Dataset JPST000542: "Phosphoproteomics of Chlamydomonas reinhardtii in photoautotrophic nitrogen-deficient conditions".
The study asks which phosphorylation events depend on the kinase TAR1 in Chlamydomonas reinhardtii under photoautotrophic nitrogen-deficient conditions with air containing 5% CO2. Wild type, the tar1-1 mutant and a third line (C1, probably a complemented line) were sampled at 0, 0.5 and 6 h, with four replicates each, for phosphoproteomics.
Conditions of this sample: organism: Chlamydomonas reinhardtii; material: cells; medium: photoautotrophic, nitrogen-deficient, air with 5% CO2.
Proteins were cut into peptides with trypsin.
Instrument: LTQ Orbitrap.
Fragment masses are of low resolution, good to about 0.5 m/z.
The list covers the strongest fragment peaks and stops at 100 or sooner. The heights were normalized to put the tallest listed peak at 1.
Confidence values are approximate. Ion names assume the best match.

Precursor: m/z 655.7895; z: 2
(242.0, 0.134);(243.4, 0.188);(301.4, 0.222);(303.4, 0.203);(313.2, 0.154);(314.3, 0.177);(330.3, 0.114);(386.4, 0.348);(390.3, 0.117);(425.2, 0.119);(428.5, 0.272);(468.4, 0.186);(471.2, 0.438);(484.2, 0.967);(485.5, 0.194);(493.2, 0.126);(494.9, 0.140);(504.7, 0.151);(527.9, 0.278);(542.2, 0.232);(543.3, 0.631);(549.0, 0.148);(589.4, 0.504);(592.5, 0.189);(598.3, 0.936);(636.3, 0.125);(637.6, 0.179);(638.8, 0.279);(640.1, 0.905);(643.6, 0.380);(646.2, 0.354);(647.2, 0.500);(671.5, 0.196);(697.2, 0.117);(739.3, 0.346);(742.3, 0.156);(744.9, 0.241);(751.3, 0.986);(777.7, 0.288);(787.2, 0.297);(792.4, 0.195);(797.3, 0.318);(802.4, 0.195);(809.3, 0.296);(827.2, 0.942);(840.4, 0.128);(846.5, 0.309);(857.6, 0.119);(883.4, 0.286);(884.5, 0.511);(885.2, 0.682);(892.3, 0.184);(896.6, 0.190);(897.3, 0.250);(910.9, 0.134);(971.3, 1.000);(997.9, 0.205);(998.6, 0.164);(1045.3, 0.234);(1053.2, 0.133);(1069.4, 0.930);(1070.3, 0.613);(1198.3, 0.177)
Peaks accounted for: b(2) at 242.0 | b(3) at 313.2 | y(3)-H3PO4 at 386.4 | y(3) at 484.2 | y(5)-H3PO4 at 542.2 | b(5) at 543.3 | y(5) at 640.1 | precursor-H2O++ at 647.2 | b(8)-H2O at 809.3 | b(8) at 827.2 | y(7) at 883.4 | y(9)-H3PO4 at 971.3 | y(8) at 998.6 | y(9) at 1069.4 | y(9) isotope at 1070.3
Plausible peptides:
#1 LQADDQGVT(ph)QR (0.99)
Modified residues: phosphorylation on T9 | Formula: C49H84N17O23P | Precursor error: -1.5 ppm | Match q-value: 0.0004 | Neutral mass: 1309.564 Da | Order taken from the database: L1-Q2, G7-V8, T9-R11